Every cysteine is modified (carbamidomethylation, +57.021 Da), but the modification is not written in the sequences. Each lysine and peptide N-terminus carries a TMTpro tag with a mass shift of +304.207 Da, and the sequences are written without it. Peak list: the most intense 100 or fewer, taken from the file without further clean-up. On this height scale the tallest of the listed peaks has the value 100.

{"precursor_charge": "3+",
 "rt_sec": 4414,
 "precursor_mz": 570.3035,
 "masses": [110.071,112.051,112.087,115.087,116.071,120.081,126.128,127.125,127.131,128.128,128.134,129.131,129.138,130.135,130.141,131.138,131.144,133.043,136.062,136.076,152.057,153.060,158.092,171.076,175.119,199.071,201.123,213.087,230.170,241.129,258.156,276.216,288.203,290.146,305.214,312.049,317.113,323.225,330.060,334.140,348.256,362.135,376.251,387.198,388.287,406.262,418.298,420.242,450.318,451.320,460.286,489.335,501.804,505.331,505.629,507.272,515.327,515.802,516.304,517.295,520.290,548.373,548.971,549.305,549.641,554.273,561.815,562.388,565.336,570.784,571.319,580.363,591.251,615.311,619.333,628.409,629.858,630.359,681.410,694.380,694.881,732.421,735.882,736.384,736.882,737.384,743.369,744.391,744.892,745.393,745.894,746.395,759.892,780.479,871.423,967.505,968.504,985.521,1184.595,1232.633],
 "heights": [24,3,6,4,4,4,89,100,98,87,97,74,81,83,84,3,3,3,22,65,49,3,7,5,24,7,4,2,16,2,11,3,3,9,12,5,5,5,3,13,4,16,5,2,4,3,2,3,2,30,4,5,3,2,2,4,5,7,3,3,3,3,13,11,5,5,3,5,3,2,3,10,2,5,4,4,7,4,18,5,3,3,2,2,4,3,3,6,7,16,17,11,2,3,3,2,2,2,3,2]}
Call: RALEQQVEEM[Oxidation]R
P(correct): 90%
Modifications: oxidation on M10; Molecular formula: C64[13C]7H122N20[15N]2O24S; Error: -0.7 ppm; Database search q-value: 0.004; Protein's organism: Homo sapiens
Fragment annotation: y1+ +R 175.119 | b3++ +RAL 323.225 | b6++ +EQQ 515.802 | b7++ +V 565.336 | b8++ +E 629.858 | b9++ +E 694.380 | y1-NH3+ 158.092 | y2-CH4SO+ 258.156 | y3-CH4SO+ 387.198 | y5-CH4SO+ 615.311 | y6-CH4SO+ 743.369 | y7-CH4SO+ 871.423 | y10-CH4SO+ 1184.595 | b2-NH3+ 515.327 | b3-NH3+ 628.409 | p-CH4SO+++ 548.971 | Imm-R-NH3 112.087 | tag ion 305.214 | reporter ion 126.128 | reporter ion 127.125 | reporter ion 127.131 | reporter ion 128.128 | reporter ion 128.134 | reporter ion 129.131 | reporter ion 129.138 | reporter ion 130.135 | reporter ion 130.141 | reporter ion 131.138 | reporter ion 131.144 | b6++ iso1 516.304 | p-CH4SO+++ iso1 549.305 | p-CH4SO+++ iso2 549.641 | b8++ iso1 630.359 | b9++ iso1 694.881

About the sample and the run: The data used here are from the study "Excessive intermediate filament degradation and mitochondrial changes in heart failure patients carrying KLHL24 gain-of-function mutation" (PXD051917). The analysed material came from Homo sapiens. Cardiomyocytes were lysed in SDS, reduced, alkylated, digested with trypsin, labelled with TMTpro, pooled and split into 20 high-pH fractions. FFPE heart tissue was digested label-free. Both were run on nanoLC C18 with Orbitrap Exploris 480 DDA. Proteolysis was carried out with trypsin. Tandem mass spectra were obtained on Orbitrap Exploris 480 by means of HCD fragmentation.